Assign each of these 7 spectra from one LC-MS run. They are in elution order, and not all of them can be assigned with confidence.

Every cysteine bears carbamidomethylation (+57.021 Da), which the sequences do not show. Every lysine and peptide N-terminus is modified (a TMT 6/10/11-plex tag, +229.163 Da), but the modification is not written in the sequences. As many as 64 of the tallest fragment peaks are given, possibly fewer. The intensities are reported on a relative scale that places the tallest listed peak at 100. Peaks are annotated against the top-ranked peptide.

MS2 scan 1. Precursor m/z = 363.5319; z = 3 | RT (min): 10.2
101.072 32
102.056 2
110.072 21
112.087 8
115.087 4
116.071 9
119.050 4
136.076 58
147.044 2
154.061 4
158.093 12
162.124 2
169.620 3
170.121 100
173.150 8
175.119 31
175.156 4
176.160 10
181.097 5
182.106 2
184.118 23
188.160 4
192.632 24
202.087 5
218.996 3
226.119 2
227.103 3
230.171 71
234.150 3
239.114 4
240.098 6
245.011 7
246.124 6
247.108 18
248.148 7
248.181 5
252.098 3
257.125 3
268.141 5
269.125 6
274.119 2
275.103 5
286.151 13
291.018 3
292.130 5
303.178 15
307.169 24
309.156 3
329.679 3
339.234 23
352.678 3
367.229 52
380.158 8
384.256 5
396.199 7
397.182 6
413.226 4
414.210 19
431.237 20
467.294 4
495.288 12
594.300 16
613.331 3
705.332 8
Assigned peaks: nothing assigned
Proposed sequence: no reliable match

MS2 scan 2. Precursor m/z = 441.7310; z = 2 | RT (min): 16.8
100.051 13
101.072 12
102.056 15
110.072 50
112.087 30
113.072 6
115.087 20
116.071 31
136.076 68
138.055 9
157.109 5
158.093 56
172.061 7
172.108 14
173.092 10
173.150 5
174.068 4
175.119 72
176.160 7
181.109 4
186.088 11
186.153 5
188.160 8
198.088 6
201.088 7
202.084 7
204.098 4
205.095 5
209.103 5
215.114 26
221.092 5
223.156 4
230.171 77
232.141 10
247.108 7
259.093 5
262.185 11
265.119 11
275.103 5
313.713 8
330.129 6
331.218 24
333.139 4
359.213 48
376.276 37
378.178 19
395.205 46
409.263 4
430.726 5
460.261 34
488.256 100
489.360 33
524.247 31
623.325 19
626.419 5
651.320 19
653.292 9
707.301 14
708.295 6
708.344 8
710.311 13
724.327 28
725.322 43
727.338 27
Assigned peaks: nothing assigned
Proposed sequence: no peptide assigned

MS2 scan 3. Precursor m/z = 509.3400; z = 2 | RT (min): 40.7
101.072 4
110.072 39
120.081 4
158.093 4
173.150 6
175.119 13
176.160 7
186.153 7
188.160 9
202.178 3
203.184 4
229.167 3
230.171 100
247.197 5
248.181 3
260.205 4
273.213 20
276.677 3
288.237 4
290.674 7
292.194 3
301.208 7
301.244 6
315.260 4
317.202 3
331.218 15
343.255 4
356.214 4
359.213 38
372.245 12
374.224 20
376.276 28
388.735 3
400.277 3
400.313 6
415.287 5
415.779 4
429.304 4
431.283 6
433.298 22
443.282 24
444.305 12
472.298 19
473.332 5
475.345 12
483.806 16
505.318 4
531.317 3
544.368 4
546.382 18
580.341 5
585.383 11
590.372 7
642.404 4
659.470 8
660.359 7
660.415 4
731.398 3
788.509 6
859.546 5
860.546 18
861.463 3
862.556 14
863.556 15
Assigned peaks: nothing assigned
Proposed sequence: unknown

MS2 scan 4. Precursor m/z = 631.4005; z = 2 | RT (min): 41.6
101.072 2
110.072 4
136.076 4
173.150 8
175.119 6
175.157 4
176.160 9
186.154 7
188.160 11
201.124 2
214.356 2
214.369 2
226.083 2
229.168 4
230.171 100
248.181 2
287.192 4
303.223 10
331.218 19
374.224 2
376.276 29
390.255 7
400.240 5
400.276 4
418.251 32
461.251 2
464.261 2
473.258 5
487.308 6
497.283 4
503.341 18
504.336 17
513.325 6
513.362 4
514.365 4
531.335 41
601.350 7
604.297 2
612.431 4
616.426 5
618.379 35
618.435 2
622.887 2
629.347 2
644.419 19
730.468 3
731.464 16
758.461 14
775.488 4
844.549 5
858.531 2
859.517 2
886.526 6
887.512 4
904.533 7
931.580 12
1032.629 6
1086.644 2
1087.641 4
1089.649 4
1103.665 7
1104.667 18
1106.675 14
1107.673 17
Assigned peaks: nothing assigned
Proposed sequence: none found

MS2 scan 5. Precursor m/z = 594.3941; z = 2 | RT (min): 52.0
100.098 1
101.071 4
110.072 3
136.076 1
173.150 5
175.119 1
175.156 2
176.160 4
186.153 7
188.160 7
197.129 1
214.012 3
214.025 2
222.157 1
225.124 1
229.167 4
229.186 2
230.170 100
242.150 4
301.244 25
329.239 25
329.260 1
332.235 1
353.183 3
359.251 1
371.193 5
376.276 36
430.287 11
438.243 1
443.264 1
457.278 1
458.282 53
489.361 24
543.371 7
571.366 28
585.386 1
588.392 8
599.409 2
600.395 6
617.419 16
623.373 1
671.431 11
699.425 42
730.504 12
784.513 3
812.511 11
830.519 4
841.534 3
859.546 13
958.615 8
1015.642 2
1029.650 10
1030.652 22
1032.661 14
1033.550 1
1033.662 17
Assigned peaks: nothing assigned
Proposed sequence: none found

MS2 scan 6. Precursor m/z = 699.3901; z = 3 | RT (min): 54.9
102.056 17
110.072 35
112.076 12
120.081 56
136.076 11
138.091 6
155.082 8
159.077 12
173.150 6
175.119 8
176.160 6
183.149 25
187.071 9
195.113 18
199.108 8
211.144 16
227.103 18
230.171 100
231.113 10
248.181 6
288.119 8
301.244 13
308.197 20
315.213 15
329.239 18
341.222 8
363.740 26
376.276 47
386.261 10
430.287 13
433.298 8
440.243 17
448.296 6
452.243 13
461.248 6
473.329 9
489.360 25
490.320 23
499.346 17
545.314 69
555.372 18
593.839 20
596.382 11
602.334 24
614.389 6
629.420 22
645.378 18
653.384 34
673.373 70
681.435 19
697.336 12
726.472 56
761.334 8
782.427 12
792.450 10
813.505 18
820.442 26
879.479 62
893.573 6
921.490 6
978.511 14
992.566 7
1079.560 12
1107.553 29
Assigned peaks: nothing assigned
Proposed sequence: no reliable match

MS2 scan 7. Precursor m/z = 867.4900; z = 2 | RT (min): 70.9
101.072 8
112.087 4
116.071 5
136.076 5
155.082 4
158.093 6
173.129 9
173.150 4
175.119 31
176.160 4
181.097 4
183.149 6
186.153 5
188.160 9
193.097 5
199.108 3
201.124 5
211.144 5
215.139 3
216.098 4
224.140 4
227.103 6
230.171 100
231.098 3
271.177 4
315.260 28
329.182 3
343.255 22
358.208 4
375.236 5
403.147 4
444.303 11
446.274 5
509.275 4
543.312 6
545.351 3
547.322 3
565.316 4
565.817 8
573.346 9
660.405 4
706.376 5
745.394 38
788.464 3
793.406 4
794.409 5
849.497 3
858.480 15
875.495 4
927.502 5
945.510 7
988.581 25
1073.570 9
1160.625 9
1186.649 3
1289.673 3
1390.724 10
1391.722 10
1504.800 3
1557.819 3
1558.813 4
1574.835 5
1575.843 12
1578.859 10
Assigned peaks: nothing assigned
Proposed sequence: no reliable match
Part of the spectrum fits: ITEGDLSQLTASIR [z=2] - y(1) 175.119, y(3) 375.236, b(2) 444.303, y(4) 446.274, y(5) 547.322, b(3) 573.346, y(6) 660.405, b(5) 745.394, y(7) 788.464, b(6) 858.480, y(8) 875.495, b(7) 945.510, y(9) 988.581, b(8) 1073.570, y(11) 1160.625, b(9) 1186.649, y(12) 1289.673, y(13) 1390.724

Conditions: Sample origin: Mus musculus. Proteomics of mouse muscle with chronic mTORC1 stimulation through muscle-specific Tsc1 deletion, with or without PKB/Akt stimulation, compared with controls. The study tests how mTORC1 drives ubiquitin-proteasome system stimulation and muscle atrophy. Sample details: material: skeletal muscle. The protein sample was treated with trypsin for digestion. Spectra were acquired on Q Exactive HF.